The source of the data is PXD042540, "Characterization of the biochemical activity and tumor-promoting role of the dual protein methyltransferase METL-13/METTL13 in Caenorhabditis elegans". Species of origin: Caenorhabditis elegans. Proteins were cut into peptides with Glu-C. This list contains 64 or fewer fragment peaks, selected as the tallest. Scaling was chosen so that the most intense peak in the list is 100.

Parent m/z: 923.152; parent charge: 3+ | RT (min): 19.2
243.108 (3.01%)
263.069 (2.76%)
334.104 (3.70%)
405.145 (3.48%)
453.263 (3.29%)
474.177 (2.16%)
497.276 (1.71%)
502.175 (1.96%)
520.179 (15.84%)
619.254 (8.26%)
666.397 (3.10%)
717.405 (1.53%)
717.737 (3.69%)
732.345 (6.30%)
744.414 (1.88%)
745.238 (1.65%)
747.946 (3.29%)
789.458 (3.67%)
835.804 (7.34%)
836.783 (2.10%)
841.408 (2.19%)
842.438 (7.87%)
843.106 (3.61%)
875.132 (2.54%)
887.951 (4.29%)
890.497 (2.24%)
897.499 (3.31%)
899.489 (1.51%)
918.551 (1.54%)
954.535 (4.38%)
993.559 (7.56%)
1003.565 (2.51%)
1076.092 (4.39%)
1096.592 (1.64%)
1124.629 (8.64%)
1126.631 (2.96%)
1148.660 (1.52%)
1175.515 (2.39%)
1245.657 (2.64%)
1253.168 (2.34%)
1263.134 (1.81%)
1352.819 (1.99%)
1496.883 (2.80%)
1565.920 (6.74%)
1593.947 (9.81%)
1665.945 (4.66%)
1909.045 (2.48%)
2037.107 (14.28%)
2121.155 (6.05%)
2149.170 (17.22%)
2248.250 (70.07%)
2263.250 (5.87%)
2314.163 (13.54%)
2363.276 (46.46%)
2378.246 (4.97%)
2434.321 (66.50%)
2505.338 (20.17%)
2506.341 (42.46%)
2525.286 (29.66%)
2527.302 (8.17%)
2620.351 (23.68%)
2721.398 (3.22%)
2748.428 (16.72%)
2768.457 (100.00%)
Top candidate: IEPIPKTVDPKLYVADQQLVDAADE, probability 99%
Modified residues: none | Elemental formula: C124H199N29O42 | Matched intensity: 62% | Bond coverage: 15 of 24 | Species: Caenorhabditis elegans | Stretches of unproven order: I1-E2, P3-I4, P5-D9, P10-L12, A15-D16
Interpreted peaks: 453.26 [b4+], 497.28 [b9++], 502.18 [y5-H2O+], 520.18 [y5+], 619.25 [y6+], 666.40 [b12++], 732.35 [y7+], 747.95 [b13++], 842.44 [y23+++], 887.95 [y16++], 890.50 [b16++], 954.54 [b17++], 993.56 [b9+], 1124.63 [b20++], 1253.17 [b23++], 1565.92 [a14+], 1593.95 [b14+], 2149.17 [b19+], 2248.25 [b20+], 2363.28 [b21+], 2434.32 [b22+], 2505.34 [b23+], 2506.34 [b23+ isotope], 2525.29 [y23+], 2620.35 [b24+]